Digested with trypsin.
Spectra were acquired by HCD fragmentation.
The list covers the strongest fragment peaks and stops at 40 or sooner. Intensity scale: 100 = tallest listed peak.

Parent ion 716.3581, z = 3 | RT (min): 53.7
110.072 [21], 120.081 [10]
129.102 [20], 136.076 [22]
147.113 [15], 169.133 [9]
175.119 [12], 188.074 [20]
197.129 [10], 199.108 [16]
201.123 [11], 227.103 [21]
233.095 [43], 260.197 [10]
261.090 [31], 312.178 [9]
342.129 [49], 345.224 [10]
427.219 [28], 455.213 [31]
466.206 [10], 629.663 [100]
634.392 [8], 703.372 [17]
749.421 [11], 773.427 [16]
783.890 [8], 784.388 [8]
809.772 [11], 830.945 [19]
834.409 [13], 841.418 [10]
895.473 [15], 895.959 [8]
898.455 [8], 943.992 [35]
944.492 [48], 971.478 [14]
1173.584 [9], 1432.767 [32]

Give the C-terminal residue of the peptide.
The residue is lysine (K).

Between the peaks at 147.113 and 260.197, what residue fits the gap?
The gap is 113.084, which matches leucine or isoleucine (L/I), residue mass 113.084.

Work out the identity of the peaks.
mz,ion
147.113,y1
260.197,y2
634.392,y5
749.421,y6
1432.767,y12
773.427,y13(2+)
830.945,y14(2+)
895.473,y15(2+)
943.992,y16(2+)
629.663,y16(3+)
261.090,b2
129.102,y1-18
233.095,a2
342.129,internal-PED
427.219,internal-DIPT
455.213,internal-PEDI
120.081,imm. F
944.492,y16(2+) isotope

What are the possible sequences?
#1 MEPEDIPTDELKDFNIIK | high, 99%